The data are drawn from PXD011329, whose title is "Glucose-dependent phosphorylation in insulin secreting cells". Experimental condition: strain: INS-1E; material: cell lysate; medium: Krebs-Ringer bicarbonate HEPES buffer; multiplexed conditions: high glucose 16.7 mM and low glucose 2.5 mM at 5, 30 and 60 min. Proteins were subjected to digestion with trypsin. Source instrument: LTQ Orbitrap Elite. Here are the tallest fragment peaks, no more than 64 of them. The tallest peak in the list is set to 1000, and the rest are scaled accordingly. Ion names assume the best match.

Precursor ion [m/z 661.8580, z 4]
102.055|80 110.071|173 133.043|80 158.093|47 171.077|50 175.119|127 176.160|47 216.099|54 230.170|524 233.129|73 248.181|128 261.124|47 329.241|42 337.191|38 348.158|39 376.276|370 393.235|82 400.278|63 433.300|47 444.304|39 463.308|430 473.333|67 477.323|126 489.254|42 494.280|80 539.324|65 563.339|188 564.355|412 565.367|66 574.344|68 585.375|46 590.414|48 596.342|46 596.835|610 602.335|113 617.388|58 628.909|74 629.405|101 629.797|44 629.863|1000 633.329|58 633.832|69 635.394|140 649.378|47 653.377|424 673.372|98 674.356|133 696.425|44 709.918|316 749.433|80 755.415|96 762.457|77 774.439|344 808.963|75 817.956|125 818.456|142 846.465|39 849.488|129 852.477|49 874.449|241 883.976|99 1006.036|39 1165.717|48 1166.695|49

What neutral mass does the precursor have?
A neutral mass of 2643.403 Da follows from (m/z − 1.00728) × 4.

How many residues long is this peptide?
17 residues.

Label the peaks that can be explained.
102.06 [immonium E], 133.04 [immonium C(cam)], 216.10 [int TN], 230.17 [cleaved tag], 376.28 [y1], 393.24 [b1], 463.31 [y2], 494.28 [b2], 539.32 [b5++], 563.34 [a3], 564.36 [y3], 596.84 [b6++], 602.34 [int EK[TMT6plex]D], 617.39 [y4-H2O], 635.39 [y4], 653.38 [b7++], 709.92 [b8++], 749.43 [y5], 774.44 [b9++], 817.96 [b10++], 818.46 [b10++ isotope]

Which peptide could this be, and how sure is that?
[TMT6plex]-YTPEK[TMT6plex]DILESC[Carbamidomethyl]TNATSK[TMT6plex], firm, 99%